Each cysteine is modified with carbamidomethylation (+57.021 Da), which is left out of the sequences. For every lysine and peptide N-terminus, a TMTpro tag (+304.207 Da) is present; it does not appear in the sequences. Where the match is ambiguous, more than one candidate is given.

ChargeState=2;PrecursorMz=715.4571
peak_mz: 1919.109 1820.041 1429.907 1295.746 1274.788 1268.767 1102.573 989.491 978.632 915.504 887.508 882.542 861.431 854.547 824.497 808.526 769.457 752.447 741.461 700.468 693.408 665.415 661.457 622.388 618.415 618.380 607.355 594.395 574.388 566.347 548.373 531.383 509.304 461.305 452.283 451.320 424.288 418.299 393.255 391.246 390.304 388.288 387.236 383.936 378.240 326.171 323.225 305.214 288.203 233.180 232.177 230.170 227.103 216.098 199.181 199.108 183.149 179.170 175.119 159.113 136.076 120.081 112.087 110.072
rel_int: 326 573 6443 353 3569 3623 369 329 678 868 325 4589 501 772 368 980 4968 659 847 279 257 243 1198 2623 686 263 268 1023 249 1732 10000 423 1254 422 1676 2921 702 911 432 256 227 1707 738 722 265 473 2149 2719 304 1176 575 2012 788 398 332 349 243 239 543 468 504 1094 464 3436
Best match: FGLFLPK (prob. 99%)
Modified residues: only the fixed ones
Formula: C59[13C]14H114N10[15N]4O14
Monoisotopic mass: 1428.8990 Da
Mass error: +0.5 ppm
Bonds covered: 6 of 6
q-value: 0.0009
Measured neutral mass: 1428.900 Da
Interpreted peaks: {"451.320": "y1", "548.373": "y2", "661.457": "y3", "808.526": "y4", "461.305": "y5^2", "978.632": "y6", "452.283": "b1", "509.304": "b2", "622.388": "b3", "769.457": "b4", "882.542": "b5", "424.288": "a1", "594.395": "a3", "741.461": "a4", "854.547": "a5", "1429.907": "parent", "120.081": "immonium F", "305.214": "whole tag"}

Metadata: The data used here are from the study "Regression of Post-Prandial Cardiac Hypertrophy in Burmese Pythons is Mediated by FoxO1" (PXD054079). The biological material was derived from Python bivittatus. The peptides come from proteins digested with trypsin. Source instrument: Q Exactive HF-X. Note that fragments of known charge are reported as if singly charged.